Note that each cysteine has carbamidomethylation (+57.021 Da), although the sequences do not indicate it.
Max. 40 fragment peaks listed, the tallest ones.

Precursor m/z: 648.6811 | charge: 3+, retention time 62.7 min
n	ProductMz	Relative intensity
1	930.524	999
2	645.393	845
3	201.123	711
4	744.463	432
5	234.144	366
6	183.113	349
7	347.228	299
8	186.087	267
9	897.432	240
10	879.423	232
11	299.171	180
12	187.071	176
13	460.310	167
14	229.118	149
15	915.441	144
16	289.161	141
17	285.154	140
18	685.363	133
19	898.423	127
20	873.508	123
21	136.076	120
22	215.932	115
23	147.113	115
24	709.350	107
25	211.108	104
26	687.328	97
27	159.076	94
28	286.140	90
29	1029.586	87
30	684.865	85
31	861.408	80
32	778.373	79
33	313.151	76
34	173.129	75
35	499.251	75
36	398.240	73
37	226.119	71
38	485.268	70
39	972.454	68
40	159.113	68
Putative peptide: EVSDKPASTVGEVGQILSK
Match probability: 0.99
Mods: none
Calculated mass: 1943.0211 Da
Backbone bonds with an ion: 10 of 18
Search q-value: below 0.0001
Protein: DAK2 domain-containing protein (IGS65_006665, A0AAX1K0X4)
Residues: 54-72
Taxon: Streptococcus mutans
Interpreted peaks:
* 147.113 = y1 +K
* 234.144 = y2 +S
* 347.228 = y3 +L
* 460.310 = y4 +I
* 645.393 = y6 +GQ
* 744.463 = y7 +V
* 873.508 = y8 +E
* 930.524 = y9 +G
* 1029.586 = y10 +V
* 229.118 = b2 +EV
* 915.441 = b9
* 684.865 = y14-17^2
* 211.108 = b2-18
* 709.350 = b7-18
* 897.432 = b9-18
* 898.423 = b9-17
* 499.251 = b10-17^2
* 201.123 = a2
* 159.076 = internal AS
* 186.087 = internal GQ
* 187.071 = internal GE
* 285.154 = internal VGQ
* 286.140 = internal VGE
* 299.171 = internal GQI
* 398.240 = internal VGQI
* 685.363 = y14-17^2 M+1

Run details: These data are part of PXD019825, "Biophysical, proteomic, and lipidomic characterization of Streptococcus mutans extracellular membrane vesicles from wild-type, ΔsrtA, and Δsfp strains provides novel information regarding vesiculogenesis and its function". The sample was prepared from Streptococcus mutans serotype C. Conditions of this sample: material: cytoplasmic membrane; medium: Terleckyj defined medium; genotype: srtA deletion. The protease used was trypsin. What were the spectra measured on? Q Exactive HF.